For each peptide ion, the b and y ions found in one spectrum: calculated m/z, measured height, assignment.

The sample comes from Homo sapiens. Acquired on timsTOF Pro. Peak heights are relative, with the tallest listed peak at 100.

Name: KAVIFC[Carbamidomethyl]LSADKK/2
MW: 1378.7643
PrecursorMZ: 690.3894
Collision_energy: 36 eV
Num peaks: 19
200.139 42 b2
275.208 39 y2
299.208 46 b3
390.235 16 y3
412.292 100 b4
461.272 55 y4
548.304 44 y5
559.360 43 b5
661.388 34 y6
719.391 31 b6
821.419 47 y7
832.475 34 b7
919.507 7 b8
968.487 42 y8
1081.571 37 y9
1105.571 18 b10
1180.639 28 y10
1233.666 8 b11
1251.677 15 y11

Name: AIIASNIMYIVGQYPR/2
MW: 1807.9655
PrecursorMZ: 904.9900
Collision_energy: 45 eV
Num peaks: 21
272.172 22 y2
298.213 35 b3
369.250 22 b4
435.235 25 y3
456.282 29 b5
563.294 25 y4
570.325 45 b6
620.315 100 y5
683.409 30 b7
719.383 65 y6
814.449 8 b8
832.468 22 y7
977.512 23 b9
995.531 36 y8
1090.597 9 b10
1126.571 53 y9
1189.665 4 b11
1239.655 18 y10
1353.698 12 y11
1440.730 16 y12
1511.767 5 y13

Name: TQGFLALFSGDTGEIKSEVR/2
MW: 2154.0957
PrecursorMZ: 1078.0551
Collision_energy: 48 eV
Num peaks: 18
274.187 57 y2
287.135 32 b3
434.203 100 b4
490.262 12 y4
547.287 35 b5
618.325 89 b6
618.357 48 y5
731.409 30 b7
731.441 12 y6
917.505 26 y8
965.509 16 b9
1018.553 14 y9
1133.580 27 y10
1137.557 12 b11
1190.601 14 y11
1277.633 57 y12
1424.702 48 y13
1608.823 79 y15

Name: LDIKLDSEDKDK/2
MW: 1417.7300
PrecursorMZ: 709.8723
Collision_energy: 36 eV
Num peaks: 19
229.118 61 b2
262.140 36 y2
342.202 26 b3
390.235 51 y3
470.297 35 b4
505.262 11 y4
583.381 100 b5
634.304 65 y5
698.408 47 b6
721.336 65 y6
785.440 9 b7
836.363 90 y7
914.483 65 b8
949.447 87 y8
1029.510 36 b9
1077.542 46 y9
1157.605 47 b10
1190.626 31 y10
1272.632 48 b11

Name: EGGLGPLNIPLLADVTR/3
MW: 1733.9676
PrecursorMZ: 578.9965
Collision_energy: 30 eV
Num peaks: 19
244.093 46 b3
276.167 40 y2
375.235 70 y3
394.237 78 y7++
414.198 66 b5
442.764 86 y8++
490.262 66 y4
511.251 18 b6
561.299 80 y5
624.335 53 b7
661.396 42 y12++
674.383 100 y6
738.378 50 b8
787.467 41 y7
851.462 46 b9
884.520 85 y8
948.515 21 b10
997.604 9 y9
1111.647 38 y10